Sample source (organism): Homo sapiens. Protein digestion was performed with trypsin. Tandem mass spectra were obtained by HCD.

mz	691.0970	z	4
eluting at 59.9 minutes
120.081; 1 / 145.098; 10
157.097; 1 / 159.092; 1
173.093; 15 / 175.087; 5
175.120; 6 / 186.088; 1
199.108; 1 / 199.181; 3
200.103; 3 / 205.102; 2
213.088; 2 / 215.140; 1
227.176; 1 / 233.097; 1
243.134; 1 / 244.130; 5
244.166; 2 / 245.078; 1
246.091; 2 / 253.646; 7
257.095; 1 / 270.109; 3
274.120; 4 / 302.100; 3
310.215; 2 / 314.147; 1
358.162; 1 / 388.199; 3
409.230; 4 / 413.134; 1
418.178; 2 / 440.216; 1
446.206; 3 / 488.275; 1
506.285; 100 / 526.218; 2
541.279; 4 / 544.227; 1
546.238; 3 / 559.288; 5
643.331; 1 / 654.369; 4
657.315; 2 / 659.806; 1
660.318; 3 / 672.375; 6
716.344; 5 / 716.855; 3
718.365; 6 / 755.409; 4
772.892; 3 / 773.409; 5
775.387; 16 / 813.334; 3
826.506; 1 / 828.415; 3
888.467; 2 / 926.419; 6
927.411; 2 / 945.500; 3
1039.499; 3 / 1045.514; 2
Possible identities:
1. TAAW[+15.9949]LLTMNAQLLEDEGLGPDPPHR	99%
Chemical formula: C121H189N33O39S | Precursor mass error: +1.7 ppm | Explained intensity: 83% | Source protein: Disabled homolog 2-interacting protein (DAB2IP, Q5VWQ8) | Stretches of unproven order: T1-A2, T7-Q11, E14-E16, P20-D21, P23-H24
Labelled peaks: 506.285 y4; 775.387 y7; 173.093 b2; 145.098 a2; 253.646 y4 2+; 718.365 y6; 672.375 b6; 175.120 y1; 559.288 b5; 244.130 b3; 716.344 y13 2+; 541.279 b5-H2O; 409.230 y3; 654.369 b6-H2O; 755.409 b7-H2O; 274.120 internal AW[+15.9949]; 828.415 y15-NH3 2+; 270.109 internal GPD; 446.206 b4; 945.500 y9; 199.181 internal LL-CO; 200.103 internal AQ; 772.892 y14 2+; 302.100 internal DEG; 388.199 y7 2+; 418.178 internal TMNA; 246.091 internal MN; 888.467 y8; 1045.514 y19 2+; 205.102 internal TM-CO; 213.088 internal PD; 233.097 internal TM; 358.162 internal LED; 488.275 y4-H2O; 243.134 internal LE; 245.078 internal ED; 227.176 internal LL; 159.092 W immonium; 215.140 internal LT; 314.147 internal NAQ; 659.806 y12 2+; 186.088 internal NA